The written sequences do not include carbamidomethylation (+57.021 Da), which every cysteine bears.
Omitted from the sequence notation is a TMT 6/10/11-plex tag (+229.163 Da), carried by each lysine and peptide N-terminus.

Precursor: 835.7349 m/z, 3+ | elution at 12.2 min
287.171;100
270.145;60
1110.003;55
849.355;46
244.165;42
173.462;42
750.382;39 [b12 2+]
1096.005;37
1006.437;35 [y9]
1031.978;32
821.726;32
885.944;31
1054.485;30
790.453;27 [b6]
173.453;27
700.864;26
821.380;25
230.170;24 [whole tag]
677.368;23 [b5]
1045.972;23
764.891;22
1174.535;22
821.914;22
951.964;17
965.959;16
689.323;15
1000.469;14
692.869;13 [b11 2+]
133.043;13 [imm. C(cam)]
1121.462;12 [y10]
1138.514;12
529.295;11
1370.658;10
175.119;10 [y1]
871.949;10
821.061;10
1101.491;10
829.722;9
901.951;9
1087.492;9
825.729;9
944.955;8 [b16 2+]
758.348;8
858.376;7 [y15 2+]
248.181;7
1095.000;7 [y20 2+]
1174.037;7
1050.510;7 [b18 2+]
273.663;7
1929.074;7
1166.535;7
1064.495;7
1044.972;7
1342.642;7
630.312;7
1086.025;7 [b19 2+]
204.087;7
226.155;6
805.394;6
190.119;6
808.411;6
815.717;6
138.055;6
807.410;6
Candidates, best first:
* STSTALPPREDDSSQSPNACR [0.90]
Mods: only the fixed ones; Formula: C97[13C]4H166N31[15N]O40S; Calculated monoisotopic mass: 2504.1764 Da; Precursor error: +2.6 ppm; Matched intensity: 20%; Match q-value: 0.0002; Protein: Endoplasmic reticulum-Golgi intermediate compartment protein 2 (ERGIC2, Q96RQ1); Observed mass: 2504.183 Da

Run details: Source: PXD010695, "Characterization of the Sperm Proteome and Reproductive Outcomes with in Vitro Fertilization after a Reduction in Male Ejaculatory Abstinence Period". The analysed material came from Homo sapiens. Experimental condition: material: sperm from semen; clinical group: normal. The protein sample was treated with trypsin for digestion. The instrument was Orbitrap Fusion, and the fragmentation method was HCD.